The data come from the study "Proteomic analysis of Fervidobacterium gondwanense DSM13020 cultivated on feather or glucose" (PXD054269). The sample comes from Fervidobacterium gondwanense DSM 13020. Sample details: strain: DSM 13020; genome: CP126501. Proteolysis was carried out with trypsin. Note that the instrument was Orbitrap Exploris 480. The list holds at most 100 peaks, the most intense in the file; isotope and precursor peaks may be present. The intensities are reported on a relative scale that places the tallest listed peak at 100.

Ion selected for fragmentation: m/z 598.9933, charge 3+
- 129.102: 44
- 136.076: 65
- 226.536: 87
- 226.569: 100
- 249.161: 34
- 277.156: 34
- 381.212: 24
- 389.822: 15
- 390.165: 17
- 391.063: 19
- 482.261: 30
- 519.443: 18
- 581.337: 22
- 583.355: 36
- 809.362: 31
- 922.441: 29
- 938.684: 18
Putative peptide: KVQNLPYEEIVTYAK 0.90
Precursor error: +1.0 ppm | Backbone bonds with an ion: 4 of 14 | From protein: Pyridoxal 5'-phosphate synthase subunit PdxS (pdxS, A0A1M7RWV8) | Position in protein: 172-186 | Precursor neutral mass: 1793.958 Da | Order not fixed by the main ion series: K1-L5, P6-I10, Y13-K15
Fragment ions: y3 (381.212) | y4 (482.261) | y5 (581.337) | b5 (583.355) | y1-H2O (129.102) | int(PYE) (390.165) | immonium Y (136.076)